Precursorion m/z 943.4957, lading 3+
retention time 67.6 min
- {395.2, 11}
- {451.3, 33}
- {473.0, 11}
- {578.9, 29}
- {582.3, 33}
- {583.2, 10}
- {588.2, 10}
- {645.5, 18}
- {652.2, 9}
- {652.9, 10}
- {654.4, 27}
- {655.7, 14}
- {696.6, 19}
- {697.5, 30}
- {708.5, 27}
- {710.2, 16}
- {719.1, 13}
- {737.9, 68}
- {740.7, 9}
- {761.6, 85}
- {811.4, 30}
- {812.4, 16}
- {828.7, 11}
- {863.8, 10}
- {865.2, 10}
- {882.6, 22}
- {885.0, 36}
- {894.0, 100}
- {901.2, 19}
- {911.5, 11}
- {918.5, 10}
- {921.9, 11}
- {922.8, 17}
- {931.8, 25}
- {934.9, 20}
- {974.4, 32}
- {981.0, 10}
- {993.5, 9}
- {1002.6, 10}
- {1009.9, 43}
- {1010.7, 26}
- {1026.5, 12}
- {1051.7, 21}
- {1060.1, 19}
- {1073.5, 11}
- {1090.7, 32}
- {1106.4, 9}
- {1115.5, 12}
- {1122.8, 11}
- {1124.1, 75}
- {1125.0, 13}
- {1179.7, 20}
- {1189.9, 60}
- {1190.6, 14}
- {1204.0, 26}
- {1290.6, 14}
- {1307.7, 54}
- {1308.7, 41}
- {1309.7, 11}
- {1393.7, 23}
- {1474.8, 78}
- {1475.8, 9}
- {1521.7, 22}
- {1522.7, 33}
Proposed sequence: (tmtpro)-M(ox)HILEETFAEPSLQATQMK(tmtpro)
Estimated probability: 99%
Theoretical neutral mass: 2827.4745 Da
Mass error: -3.3 ppm
Matched intensity: 44%
Source protein: Myocardin-related transcription factor B (MRTFB, Q9ULH7)
Residues: 102-120
Observed mass: 2827.465 Da
Residues whose order the peaks leave open: M1-E6, F8-A9, P11-Q14
Identified fragments: 451.3 = y1, 582.3 = y2, 583.2 = y2 isotope, 588.2 = b7^2+, 645.5 = y9-H2O^2+, 654.4 = y9^2+, 719.1 = y10^2+, 761.6 = b10^2+, 811.4 = y4, 812.4 = y4 isotope, 882.6 = y5, 901.2 = b13-H2O^2+, 974.4 = b14^2+, 993.5 = y6-NH3, 1009.9 = b15^2+, 1060.1 = b16^2+, 1073.5 = b6, 1124.1 = b17^2+, 1189.9 = b18^2+, 1290.6 = y9-NH3, 1307.7 = y9, 1308.7 = y9 isotope, 1521.7 = b10

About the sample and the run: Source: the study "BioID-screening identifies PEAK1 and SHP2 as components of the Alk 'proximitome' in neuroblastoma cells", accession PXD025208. The sample is from Homo sapiens. Sample details: strain: neuroblastoma cell line expressing inducible ALK-BirA*; material: cells; extract: streptavidin pull-down of biotinylated proteins. Digestion of the proteins employed trypsin. Instrument and fragmentation method: Orbitrap Fusion Lumos, CID. Fragments were measured at unit resolution, so match them within 0.5 m/z.